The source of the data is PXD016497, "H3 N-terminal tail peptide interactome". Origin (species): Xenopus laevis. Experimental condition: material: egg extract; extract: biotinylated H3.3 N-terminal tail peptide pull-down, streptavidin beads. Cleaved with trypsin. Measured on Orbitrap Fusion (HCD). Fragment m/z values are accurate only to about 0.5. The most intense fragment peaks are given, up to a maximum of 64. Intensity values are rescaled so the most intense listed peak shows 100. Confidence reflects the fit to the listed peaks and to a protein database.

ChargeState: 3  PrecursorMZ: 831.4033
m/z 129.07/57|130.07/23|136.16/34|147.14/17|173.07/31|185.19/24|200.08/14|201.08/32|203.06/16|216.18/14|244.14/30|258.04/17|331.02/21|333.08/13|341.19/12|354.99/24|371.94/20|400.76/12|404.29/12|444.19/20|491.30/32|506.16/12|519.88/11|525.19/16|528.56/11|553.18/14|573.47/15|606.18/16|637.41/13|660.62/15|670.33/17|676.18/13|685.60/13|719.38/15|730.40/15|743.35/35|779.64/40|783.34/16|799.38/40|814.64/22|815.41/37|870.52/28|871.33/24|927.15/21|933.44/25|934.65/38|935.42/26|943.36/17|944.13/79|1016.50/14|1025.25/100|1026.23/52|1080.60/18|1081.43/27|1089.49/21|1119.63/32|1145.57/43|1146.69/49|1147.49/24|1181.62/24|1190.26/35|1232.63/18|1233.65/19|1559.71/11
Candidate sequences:
1. LSDQYEQASTHLWDVLDSKEK: almost certain
Modified residues: none
Theoretical neutral mass: 2491.1867 Da
Mass error: +0.6 ppm
Share of listed intensity explained: 46%
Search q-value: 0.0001
Fragment matches:
| m/z | ion |
|---|---|
| 147.14 | y1 |
| 404.29 | y3 |
| 491.30 | y4 |
| 606.18 | y5 |
| 719.38 | y6 |
| 933.44 | y8 |
| 1119.63 | y9 |
| 1232.63 | y10 |
| 685.60 | y11 2+ |
| 779.64 | y13 2+ |
| 815.41 | y14 2+ |
| 943.36 | y16 2+ |
| 1025.25 | y17 2+ |
| 1089.49 | y18 2+ |
| 1146.69 | y19 2+ |
| 1190.26 | y20 2+ |
| 201.08 | b2 |
| 444.19 | b4 |
| 1559.71 | b13 |
| 944.13 | b16 2+ |
| 129.07 | y1-H2O |
| 173.07 | a2 |
| 136.16 | imm(Y) |